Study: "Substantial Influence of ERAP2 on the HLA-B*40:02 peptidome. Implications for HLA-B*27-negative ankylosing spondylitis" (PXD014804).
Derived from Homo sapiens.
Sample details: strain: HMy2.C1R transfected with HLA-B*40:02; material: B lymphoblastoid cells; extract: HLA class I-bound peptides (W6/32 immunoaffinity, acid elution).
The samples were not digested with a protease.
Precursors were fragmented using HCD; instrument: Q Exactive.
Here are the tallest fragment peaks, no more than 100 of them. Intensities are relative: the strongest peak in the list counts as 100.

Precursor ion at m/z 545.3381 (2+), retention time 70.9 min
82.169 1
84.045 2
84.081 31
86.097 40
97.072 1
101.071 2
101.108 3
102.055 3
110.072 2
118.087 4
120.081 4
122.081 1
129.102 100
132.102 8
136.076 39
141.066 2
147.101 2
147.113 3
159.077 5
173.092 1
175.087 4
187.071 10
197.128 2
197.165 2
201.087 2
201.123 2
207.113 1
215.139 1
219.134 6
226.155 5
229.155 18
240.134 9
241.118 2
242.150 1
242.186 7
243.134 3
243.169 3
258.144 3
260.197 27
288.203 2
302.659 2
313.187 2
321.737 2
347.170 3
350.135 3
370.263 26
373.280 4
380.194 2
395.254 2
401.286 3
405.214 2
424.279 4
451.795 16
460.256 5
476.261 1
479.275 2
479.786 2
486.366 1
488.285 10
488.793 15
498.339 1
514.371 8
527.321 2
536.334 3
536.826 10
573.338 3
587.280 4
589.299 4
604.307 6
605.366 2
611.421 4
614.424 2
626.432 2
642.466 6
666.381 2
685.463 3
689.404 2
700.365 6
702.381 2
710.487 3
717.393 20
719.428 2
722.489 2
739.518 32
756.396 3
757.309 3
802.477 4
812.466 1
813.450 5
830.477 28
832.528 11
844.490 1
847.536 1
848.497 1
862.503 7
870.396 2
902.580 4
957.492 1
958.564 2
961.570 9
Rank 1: KEFAQIIKI, confident
Elemental formula: C52H88N12O13
Backbone bonds with an ion: 8 of 8
Protein: Fumarate hydratase, mitochondrial (FH, P07954)
Precursor neutral mass: 1088.662 Da
Peaks accounted for: 84.045 is immonium E-H2O | 84.081 is immonium K-NH3 | 86.097 is immonium L/I | 101.071 is immonium Q | 101.108 is a1 | 102.055 is immonium E | 120.081 is immonium F | 132.102 is y1 | 240.134 is b2-H2O | 241.118 is b2-NH3 | 242.186 is y2-H2O | 243.169 is y2-NH3 | 258.144 is b2 | 260.197 is y2 | 302.659 is b5(2+) | 313.187 is int(AQI) | 347.170 is int(FAQ) | 373.280 is y3 | 405.214 is b3 | 460.256 is int(FAQI) | 479.786 is b8(2+) | 486.366 is y4 | 536.334 is prec-H2O(2+) | 536.826 is prec-NH3(2+) | 587.280 is b5-NH3 | 604.307 is b5 | 614.424 is y5 | 685.463 is y6 | 700.365 is b6-NH3 | 717.393 is b6 | 802.477 is a7 | 812.466 is b7-H2O | 813.450 is b7-NH3 | 830.477 is b7 | 832.528 is y7 | 958.564 is b8 | 961.570 is y8